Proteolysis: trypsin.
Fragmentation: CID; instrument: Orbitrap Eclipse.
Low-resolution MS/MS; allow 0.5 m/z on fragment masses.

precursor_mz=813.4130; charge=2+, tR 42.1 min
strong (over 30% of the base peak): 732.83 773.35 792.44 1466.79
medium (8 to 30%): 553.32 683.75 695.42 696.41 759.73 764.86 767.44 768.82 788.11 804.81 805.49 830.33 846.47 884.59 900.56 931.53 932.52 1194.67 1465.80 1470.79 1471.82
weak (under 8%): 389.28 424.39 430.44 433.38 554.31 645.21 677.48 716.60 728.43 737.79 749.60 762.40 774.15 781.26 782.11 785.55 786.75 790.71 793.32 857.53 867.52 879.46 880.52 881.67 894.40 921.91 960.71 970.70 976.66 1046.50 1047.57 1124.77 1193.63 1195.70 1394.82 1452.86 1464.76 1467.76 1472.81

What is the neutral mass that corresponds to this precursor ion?
Taking the proton mass 1.00728 off the m/z and then multiplying by 2 gives 1624.811 Da.

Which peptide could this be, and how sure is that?
- [TMTpro]-QFDQATQAQER (0.98)

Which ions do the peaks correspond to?
732.83 (y6); 931.53 (y8); 1046.50 (y9); 1193.63 (y10); 433.38 (b1); 695.42 (b3); 894.40 (b5); 1194.67 (b8); 785.55 (y7-H2O); 677.48 (b3-H2O); 805.49 (b4-H2O); 804.81 (p-H2O++); 696.41 (b3 isotope); 1195.70 (b8 isotope)

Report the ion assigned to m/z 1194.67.
The peak at m/z 1194.67 is the ion b8, which here means the first 8 residues (QFDQATQA), charge 1+.

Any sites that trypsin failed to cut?
None.